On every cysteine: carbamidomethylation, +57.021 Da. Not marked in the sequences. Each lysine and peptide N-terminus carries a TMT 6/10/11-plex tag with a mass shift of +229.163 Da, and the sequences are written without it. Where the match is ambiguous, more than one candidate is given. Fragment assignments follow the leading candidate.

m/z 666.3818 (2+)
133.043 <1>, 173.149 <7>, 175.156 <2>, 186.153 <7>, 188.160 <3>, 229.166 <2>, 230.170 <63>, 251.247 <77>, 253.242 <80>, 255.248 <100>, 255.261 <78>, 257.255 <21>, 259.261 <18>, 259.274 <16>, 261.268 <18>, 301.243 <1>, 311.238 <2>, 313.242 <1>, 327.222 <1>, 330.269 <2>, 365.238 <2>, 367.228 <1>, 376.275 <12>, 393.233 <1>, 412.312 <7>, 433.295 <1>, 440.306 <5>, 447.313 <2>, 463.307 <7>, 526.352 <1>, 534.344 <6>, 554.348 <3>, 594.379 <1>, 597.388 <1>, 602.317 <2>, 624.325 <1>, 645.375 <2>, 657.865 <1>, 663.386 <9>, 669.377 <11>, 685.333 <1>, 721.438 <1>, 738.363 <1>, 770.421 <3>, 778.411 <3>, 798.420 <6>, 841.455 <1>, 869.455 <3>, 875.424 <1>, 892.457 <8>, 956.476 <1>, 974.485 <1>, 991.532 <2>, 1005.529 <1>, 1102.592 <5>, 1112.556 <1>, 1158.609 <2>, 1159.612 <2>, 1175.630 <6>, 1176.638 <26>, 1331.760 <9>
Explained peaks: {"y1 +K": 376.275, "y2 +S": 463.307, "y3 +A": 534.344, "y4 +E": 663.386, "y5 +D": 778.411, "y6 +N": 892.457, "b1 +P": 327.222, "b2 +I": 440.306, "b3 +N": 554.348, "b4 +D": 669.377, "b5 +E": 798.420, "b6 +A": 869.455, "y4-18": 645.375, "y6-17": 875.424, "a2": 412.312, "a3": 526.352, "a5": 770.421, "a6": 841.455, "precursor-17(2+)": 657.865, "precursor": 1331.760, "tag ion": 230.170}
Proposed peptide: PINDEASK (prob. 90%)
Modified residues: only the fixed ones; Chemical formula: C52[13C]8H100N12[15N]2O19; Monoisotopic mass: 1330.7498 Da; Share of listed intensity explained: 24%; Protein match: Vitellogenin (MGAL_10B083961, A0A8B6F3S5); Position in protein: 1408-1415; Organism: Mytilus galloprovincialis; Cleavage: one end was not made by the enzyme; Stretches of unproven order: none

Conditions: Sampled organism(s): Mytilus galloprovincialis. Experimental condition: material: oocytes; multiplexed conditions: seawater control, DMSO 1.5 M, ethylene glycol 1.5 M, each cryoprotectant with flash freezing or monitored slow freezing; fraction: 3. Peptides were produced with trypsin as the protease. The mass spectrometer was LTQ Orbitrap Elite.